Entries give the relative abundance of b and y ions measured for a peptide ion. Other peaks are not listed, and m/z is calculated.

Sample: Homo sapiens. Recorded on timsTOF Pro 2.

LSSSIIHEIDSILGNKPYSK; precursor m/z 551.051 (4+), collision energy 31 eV
375.1874 21 b4
397.2138 64 y7++
494.2609 41 y4
510.2979 49 y9++
553.8138 47 y10++
622.3559 23 y5
667.8694 46 y12++
732.3907 36 y13++
733.3985 42 b14++
736.3988 30 y6
793.4203 60 y7
800.9201 54 y14++
857.4622 36 y15++
867.4570 40 b8
906.5043 100 y8
1001.0362 52 y18++
1095.5681 18 b10
1182.6001 20 b11
1295.6842 24 b12

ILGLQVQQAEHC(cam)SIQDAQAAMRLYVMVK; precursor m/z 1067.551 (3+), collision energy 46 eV
246.1812 46 y2
377.2217 58 y3
525.3395 46 b5
591.3303 25 y10++
624.4079 43 b6
690.8782 58 y12++
732.8668 38 b13++
812.4209 64 y14++
868.9630 59 y15++
880.5251 44 b8
946.4702 46 b17++
992.4943 100 y17++
1061.0237 66 y18++
1161.0636 54 y20++
1181.6533 40 y10
1289.1222 39 y22++
1338.6564 42 y23++
1380.7490 36 y12
1412.7153 32 b25++
1478.2355 6 b26++
1544.2805 6 y27++

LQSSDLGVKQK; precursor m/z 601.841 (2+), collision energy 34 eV
329.1819 42 b3
403.2664 65 y3
502.3347 49 y4
531.2409 38 b5
559.3562 43 y5
644.3250 56 b6
672.4403 38 y6
787.4672 100 y7
800.4149 41 b8
874.4993 17 y8
928.5098 28 b9
961.5313 97 y9
1089.5898 30 y10

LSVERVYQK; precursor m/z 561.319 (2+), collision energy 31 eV
275.1714 40 y2
438.2347 65 y3
684.4039 60 b6
693.4042 33 y5
822.4468 100 y6
847.4672 79 b7
921.5153 44 y7
975.5258 91 b8
1008.5472 27 y8